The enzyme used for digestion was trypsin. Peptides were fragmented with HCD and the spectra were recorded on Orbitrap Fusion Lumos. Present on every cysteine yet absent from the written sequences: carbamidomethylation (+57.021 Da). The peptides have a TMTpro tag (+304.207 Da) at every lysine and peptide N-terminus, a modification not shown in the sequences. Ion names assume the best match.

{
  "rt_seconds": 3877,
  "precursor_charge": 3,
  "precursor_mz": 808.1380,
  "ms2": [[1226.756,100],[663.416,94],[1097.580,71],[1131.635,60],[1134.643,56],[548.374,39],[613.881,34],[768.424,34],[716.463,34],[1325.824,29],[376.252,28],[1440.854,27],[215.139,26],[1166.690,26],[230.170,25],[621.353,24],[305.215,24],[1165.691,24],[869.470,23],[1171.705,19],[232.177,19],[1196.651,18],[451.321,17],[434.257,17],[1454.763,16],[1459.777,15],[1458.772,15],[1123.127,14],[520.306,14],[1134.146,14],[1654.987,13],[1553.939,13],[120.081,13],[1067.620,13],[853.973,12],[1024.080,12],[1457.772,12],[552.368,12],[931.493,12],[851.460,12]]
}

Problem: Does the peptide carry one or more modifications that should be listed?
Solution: No, none.

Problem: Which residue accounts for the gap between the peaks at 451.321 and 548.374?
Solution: Measured gap 97.053 versus residue mass 97.053: a match to proline (P).

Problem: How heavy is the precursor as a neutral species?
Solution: Taking the proton mass 1.00728 off the m/z and then multiplying by 3 gives 2421.392 Da.

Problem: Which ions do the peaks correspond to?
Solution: y1 = 451.321, y2 = 548.374, y4 = 716.463, y9 = 1226.756, y9²⁺ = 613.881, y10 = 1325.824, y10²⁺ = 663.416, y11 = 1440.854, y12 = 1553.939, y13 = 1654.987, y17²⁺ = 1024.080, b1 = 376.252, b3 = 520.306, b4 = 621.353, b5 = 768.424, b6 = 869.470, b8 = 1097.580, b9 = 1196.651, b14²⁺ = 853.973, b6-H2O = 851.460, internal-TI = 215.139, F immonium = 120.081, cleaved tag = 305.215

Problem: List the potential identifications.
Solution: {"AGSTFTIDVPISGRPAPK": 0.99}

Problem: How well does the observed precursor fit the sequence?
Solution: theoretical_mz=808.1365; error=+1.8 ppm.

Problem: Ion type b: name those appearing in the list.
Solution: b1, b3, b4, b5, b6, b8, b9 and b14.

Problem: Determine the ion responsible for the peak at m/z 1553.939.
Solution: The peak at m/z 1553.939 is assigned to y12, which represents the last 12 residues (IDVPISGRPAPK), charge 1+.